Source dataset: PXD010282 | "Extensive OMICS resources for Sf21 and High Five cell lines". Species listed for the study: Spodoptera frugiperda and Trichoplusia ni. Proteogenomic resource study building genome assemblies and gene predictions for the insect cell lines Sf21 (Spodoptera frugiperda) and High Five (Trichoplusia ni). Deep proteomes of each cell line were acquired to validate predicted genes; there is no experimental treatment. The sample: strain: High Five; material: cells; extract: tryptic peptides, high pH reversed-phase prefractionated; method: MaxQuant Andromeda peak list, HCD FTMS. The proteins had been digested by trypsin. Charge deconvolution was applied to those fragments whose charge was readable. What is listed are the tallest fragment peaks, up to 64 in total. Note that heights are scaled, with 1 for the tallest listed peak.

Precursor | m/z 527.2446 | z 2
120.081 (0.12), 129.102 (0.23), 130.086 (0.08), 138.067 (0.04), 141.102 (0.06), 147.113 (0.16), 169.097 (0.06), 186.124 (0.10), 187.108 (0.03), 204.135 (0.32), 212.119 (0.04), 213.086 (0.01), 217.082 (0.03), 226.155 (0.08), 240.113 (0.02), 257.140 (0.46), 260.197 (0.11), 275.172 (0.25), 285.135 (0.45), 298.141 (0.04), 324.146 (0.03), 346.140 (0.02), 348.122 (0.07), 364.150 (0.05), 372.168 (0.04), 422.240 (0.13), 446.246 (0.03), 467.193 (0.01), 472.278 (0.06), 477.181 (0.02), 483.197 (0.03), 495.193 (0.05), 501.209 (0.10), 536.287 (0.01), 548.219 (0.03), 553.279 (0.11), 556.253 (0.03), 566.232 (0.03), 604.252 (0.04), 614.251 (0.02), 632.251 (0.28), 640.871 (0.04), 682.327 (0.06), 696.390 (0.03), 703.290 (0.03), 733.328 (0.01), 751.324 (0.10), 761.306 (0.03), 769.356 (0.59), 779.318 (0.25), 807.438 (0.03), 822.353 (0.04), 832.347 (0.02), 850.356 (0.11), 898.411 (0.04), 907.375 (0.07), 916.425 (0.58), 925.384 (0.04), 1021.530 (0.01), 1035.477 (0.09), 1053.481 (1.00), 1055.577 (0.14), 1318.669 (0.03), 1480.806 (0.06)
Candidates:
* HFSEMFAGK [confident]
Modified residues: none
Molecular formula: C48H68N12O13S
Error: -0.3 ppm
Share of listed intensity explained: 82%
Bond coverage: 8 of 8
From protein: Hydroxysteroid dehydrogenase-like protein 2 (LOC113494723, A0A7E5VKX6)
Protein positions: 392-400
Protein's organism: Trichoplusia ni
Observed mass: 1052.475 Da
Order not shown by the fragments: none
Assignments: [(120.08, "immonium F"), (129.10, "y1-H2O"), (130.09, "y1-NH3"), (147.11, "y1"), (186.12, "y2-H2O"), (187.11, "y2-NH3"), (204.14, "y2"), (217.08, "int. SE"), (257.14, "a2"), (275.17, "y3"), (285.14, "b2"), (346.14, "int. FSE-H2O"), (348.12, "int. SEM"), (364.15, "int. FSE"), (372.17, "b3"), (422.24, "y4"), (483.20, "b4-H2O"), (495.19, "int. FSEM"), (501.21, "b4"), (553.28, "y5"), (604.25, "a5"), (632.25, "b5"), (682.33, "y6"), (751.32, "a6"), (761.31, "b6-H2O"), (769.36, "y7"), (779.32, "b6"), (832.35, "b7-H2O"), (850.36, "b7"), (898.41, "y8-H2O"), (907.38, "b8"), (916.43, "y8"), (1053.48, "parent")]